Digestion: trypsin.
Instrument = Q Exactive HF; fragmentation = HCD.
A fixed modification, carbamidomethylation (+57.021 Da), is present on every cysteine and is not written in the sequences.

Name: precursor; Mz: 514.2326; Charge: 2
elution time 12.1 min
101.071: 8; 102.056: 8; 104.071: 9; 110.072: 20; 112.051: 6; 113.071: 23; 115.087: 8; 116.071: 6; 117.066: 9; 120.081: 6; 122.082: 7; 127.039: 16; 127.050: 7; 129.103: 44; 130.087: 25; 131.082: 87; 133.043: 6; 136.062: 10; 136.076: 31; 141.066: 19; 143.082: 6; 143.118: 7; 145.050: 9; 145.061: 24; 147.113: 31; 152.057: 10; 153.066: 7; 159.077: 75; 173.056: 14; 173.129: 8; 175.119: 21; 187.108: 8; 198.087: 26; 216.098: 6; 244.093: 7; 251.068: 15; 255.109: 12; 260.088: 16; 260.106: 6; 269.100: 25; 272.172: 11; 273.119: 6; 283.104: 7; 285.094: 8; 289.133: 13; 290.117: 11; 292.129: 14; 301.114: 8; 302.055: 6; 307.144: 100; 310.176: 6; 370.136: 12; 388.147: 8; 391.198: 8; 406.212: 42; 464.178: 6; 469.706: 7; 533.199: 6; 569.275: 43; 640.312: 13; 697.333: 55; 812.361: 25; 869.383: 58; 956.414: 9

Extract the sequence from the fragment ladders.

The 2+ precursor ion, m/z 514.2326, has neutral mass 1026.451 Da.

Beginning at water plus a proton (19.018), read the y ions from the C-terminus:
y1 147.113: +128.095 = K
y2 307.144: +160.031 = C(+57.02)
y3 406.212: +99.068 = V
y4 569.275: +163.063 = Y
y5 640.312: +71.037 = A
y6 697.333: +57.021 = G
y7 812.361: +115.028 = D
y8 869.383: +57.022 = G
y9 956.414: +87.031 = S
Difference between MH+ and the last y ion: 71.04 = A

Start at 1.007 (a proton) and follow the b series from the N-terminus:
b2 159.077: +158.070 = maybe A + S, or G + T; order not shown
b3 216.098: +57.021 = G
b5 388.147: +172.049 = maybe D + G; order not shown

With a calculated mass of 1026.444 Da, ASGDGAYVCK is the matched peptide.

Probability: 99%
Marked peaks: 147.113 = y1 +K, 307.144 = y2 +C, 406.212 = y3 +V, 569.275 = y4 +Y, 640.312 = y5 +A, 697.333 = y6 +G, 812.361 = y7 +D, 869.383 = y8 +G, 956.414 = y9 +S, 159.077 = b2 +AS, 216.098 = b3 +G, 388.147 = b5 +DG, 129.103 = y1-H2O, 130.087 = y1-NH3, 289.133 = y2-H2O, 290.117 = y2-NH3, 469.706 = y9-H2O(2+), 141.066 = b2-H2O, 198.087 = b3-H2O, 370.136 = b5-H2O, 131.082 = a2, 117.066 = internal SG-CO, 127.050 = internal SG-H2O, 145.061 = internal SG, 173.056 = internal GD, 244.093 = internal DGA, 260.088 = internal SGD, 260.106 = internal VC, 292.129 = internal GAY, 301.114 = internal GDGA, 391.198 = internal GAYV, 133.043 = immonium C(cam), 136.076 = immonium Y